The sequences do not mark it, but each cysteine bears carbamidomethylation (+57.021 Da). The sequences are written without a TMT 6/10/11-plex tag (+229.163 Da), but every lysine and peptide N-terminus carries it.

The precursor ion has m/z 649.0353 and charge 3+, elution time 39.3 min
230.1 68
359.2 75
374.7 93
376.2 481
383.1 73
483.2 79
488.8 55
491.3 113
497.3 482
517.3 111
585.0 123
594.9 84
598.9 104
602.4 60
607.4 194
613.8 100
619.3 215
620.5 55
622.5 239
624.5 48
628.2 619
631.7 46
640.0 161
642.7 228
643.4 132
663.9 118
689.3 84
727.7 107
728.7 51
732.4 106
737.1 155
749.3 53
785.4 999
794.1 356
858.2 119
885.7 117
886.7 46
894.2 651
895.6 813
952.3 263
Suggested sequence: ELHRVEGYIQDK
P(correct): 0.99
Precursor error: +0.3 ppm; Explained intensity: 56%; Cleavages seen: 8 of 11; Protein match: Oxysterol-binding protein-related protein 2 (Osbpl2, Q8BX94)
Interpreted peaks:
  376.2 y1
  383.1 b4++
  491.3 y2
  497.3 b6++
  517.3 b7-NH3++ or b7-H2O++
  602.4 y3-NH3
  607.4 b8++
  619.3 y3
  663.9 b9++
  727.7 b10++
  732.4 y4
  785.4 b11++
  794.1 y11++
  895.6 y5
  952.3 y6

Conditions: The sample analysed here came from Mus musculus. Proteins were cut into peptides with trypsin. The fragments were produced by CID. Fragments were measured at unit resolution, so match them within 0.5 m/z.